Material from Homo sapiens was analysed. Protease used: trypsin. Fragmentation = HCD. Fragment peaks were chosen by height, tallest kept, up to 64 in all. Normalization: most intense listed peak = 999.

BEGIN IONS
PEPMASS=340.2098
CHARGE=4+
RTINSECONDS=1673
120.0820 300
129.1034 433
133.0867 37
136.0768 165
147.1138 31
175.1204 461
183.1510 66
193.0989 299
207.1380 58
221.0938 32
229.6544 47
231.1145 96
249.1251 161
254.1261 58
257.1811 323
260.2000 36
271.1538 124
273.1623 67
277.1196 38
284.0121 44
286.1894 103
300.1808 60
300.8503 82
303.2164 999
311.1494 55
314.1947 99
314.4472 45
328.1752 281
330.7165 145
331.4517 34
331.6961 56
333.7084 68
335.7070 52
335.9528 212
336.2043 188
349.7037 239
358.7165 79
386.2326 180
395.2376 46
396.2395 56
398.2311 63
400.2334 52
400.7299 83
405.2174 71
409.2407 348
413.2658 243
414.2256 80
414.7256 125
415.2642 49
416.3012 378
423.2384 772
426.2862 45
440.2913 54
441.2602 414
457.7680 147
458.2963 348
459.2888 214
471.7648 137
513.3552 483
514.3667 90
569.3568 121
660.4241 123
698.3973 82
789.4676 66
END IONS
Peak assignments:
* 175.1204 = y1+
* 303.2164 = y2+
* 416.3012 = y3+
* 513.3552 = y4+
* 257.1811 = y4++
* 660.4241 = y5+
* 330.7165 = y5++
* 789.4676 = y6+
* 395.2376 = y6++
* 459.2888 = y7++
* 415.2642 = y10+++
* 271.1538 = b2+
* 328.1752 = b3+
* 441.2602 = b4+
* 569.3568 = b5+
* 698.3973 = b6+
* 349.7037 = b6++
* 423.2384 = b7++
* 471.7648 = b8++
* 286.1894 = y2-NH3+
* 386.2326 = y6-H2O++
* 254.1261 = b2-NH3+
* 311.1494 = b3-NH3+
* 414.7256 = b7-NH3++
* 300.1808 = a3+
* 413.2658 = a4+
* 335.7070 = precursor-H2O++++
* 335.9528 = precursor-NH3++++
* 249.1251 = internal EF-CO
* 277.1196 = internal EF
* 405.2174 = internal KEF
* 120.0820 = immonium F
* 336.2043 = precursor-NH3++++ 13C
ID: NRGLKEFPIKR (very strong, 99%)
Monoisotopic mass: 1356.7990 Da | Precursor error: +8.2 ppm | Bond coverage: 10 of 10 | Species: Homo sapiens | Observed mass: 1356.810 Da | Order not fixed by the main ion series: none